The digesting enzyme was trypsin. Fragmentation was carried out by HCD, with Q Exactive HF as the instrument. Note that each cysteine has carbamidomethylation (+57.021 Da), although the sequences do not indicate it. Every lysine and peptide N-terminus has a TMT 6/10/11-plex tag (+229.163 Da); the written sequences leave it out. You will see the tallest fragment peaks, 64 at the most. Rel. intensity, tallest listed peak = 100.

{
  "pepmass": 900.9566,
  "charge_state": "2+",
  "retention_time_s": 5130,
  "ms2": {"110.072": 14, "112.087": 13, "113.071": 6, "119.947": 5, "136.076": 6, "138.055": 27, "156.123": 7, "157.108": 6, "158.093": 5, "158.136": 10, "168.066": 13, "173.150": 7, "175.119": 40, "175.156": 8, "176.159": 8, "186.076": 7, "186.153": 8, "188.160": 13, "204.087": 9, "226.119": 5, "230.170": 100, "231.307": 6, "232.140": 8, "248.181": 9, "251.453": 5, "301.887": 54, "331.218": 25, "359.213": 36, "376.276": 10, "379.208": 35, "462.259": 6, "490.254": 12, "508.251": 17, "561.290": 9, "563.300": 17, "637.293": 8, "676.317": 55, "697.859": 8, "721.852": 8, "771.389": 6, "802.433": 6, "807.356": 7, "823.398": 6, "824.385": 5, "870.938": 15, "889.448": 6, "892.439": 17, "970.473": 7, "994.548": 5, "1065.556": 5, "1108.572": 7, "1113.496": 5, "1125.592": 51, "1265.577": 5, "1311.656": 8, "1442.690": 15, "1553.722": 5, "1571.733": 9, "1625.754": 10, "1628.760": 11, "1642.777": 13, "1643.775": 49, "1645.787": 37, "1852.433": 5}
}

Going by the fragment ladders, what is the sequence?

The precursor ion (m/z 900.9566, charge 2+) has a neutral mass of 1799.899 Da.

y ions read from the C-terminal end; the starting point is water plus a proton (19.018):
y1 175.119: +156.101 = R
y2 232.140: +57.021 = G
y3 379.208: +147.068 = F
y4 508.251: +129.043 = E
y5 637.293: +129.042 = E
y6 994.548: +357.255 = K(+229.16)
y7 1125.592: +131.044 = M
y(n) 1311.656: +186.064 = perhaps W, or A + D, or E + G (order unknown)
y(n) 1442.690: +131.034 = M
Remainder from the last y ion to MH+: 358.22 = E with the terminal +229.16

Start at 1.007 (a proton) and follow the b series from the N-terminus:
b1 359.213: +358.206 = E with the terminal +229.16
b2 490.254: +131.041 = M
b3 561.290: +71.036 = A
b4 676.317: +115.027 = a mass that would fit D
b5 807.356: +131.039 = M

That gives EMA<115.027>MKEEFGR; these steps do not settle the rest.

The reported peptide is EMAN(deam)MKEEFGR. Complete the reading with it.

N(deam) accounts for the 115.027 gap (calc. 115.027).
The whole peptide comes to 1799.895 Da, against 1799.899 measured.

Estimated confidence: 99%
Explained peaks:
- 112.087: imm(R-NH3)
- 157.108: y1-H2O
- 158.093: y1-NH3
- 175.119: y1
- 230.170: cleaved tag
- 232.140: y2
- 331.218: a1
- 359.213: b1
- 379.208: y3
- 462.259: a2
- 490.254: b2
- 508.251: y4
- 561.290: b3
- 563.300: y7++
- 637.293: y5
- 676.317: b4
- 721.852: y10++
- 807.356: b5
- 892.439: parent-NH3++
- 994.548: y6
- 1108.572: y7-NH3
- 1125.592: y7
- 1311.656: y9
- 1442.690: y10